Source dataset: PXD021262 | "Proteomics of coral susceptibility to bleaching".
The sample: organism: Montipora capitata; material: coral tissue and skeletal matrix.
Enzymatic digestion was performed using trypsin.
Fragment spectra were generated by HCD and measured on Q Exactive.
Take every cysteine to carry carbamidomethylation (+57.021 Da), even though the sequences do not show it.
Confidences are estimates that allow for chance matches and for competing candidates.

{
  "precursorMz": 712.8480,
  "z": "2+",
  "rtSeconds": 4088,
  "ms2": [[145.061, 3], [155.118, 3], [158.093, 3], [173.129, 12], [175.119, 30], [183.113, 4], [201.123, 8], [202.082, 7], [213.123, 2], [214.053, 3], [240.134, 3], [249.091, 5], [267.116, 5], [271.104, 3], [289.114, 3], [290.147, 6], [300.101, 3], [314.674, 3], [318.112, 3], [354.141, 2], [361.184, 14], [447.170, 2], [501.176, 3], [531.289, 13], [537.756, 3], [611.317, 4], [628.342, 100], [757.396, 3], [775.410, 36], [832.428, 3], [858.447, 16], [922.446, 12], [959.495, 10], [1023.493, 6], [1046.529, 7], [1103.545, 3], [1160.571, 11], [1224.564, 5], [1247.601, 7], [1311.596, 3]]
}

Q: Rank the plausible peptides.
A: LSGGSTM[Oxidation]FPGIADR
ID confidence: 0.99

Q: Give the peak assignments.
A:
145.061	SG internal
158.093	y1-NH3
173.129	a2
175.119	y1
183.113	b2-H2O
201.123	b2
202.082	SGG internal
240.134	b3-H2O
249.091	TM[Oxidation] internal
289.114	SGGS internal
290.147	y2
361.184	y3
531.289	y5
611.317	y6-NH3
628.342	y6
757.396	y7-H2O
775.410	y7
858.447	y8-CH4SO
922.446	y8
959.495	y9-CH4SO
1023.493	y9
1046.529	y10-CH4SO
1103.545	y11-CH4SO
1160.571	y12-CH4SO
1224.564	y12
1247.601	y13-CH4SO
1311.596	y13

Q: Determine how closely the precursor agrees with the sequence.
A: The deviation from the calculated m/z of 712.8456 is +3.4 ppm.

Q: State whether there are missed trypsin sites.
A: None present.